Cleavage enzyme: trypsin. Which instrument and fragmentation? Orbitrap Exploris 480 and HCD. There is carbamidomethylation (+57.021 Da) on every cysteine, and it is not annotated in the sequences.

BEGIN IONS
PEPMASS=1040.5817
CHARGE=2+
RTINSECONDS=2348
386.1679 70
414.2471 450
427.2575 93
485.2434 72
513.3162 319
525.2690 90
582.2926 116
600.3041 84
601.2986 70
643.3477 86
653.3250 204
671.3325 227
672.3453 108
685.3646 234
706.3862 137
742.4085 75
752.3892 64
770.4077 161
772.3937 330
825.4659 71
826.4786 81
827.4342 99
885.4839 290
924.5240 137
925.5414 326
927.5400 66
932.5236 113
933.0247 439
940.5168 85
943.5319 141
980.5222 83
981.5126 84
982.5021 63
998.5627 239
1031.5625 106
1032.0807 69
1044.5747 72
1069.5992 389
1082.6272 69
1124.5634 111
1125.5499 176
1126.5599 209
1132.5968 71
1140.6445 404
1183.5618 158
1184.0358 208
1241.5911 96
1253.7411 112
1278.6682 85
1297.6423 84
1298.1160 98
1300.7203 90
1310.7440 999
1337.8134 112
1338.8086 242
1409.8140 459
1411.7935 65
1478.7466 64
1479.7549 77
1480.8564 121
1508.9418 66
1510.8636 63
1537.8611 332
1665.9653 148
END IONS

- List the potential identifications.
  SVVEGAGAVGLAALLSGDVPAAR
Posterior probability: 0.90

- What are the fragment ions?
  y_4+ 414.25 | y_5+ 513.32 | y_7+ 685.36 | y_8+ 772.39 | y_9+ 885.48 | y_10+ 998.56 | y_11+ 1069.60 | y_12+ 1140.64 | y_13+ 1253.74 | y_14+ 1310.74 | y_15+ 1409.81 | y_16+ 1480.86 | y_17+ 1537.86 | b_7+ 600.30 | b_8+ 671.33 | b_9+ 770.41 | b_10+ 827.43 | b_11+ 940.52 | b_6-H2O+ 525.27 | b_7-H2O+ 582.29 | b_8-H2O+ 653.33 | b_9-H2O+ 752.39 | a_8+ 643.35 | a_9+ 742.41 | prec-H2O++ 1031.56 | prec-NH3++ 1032.08

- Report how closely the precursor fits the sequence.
  Calculated m/z 1040.5735 implies an error of +7.9 ppm.

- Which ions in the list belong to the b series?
  b7, b8, b9, b10 and b11.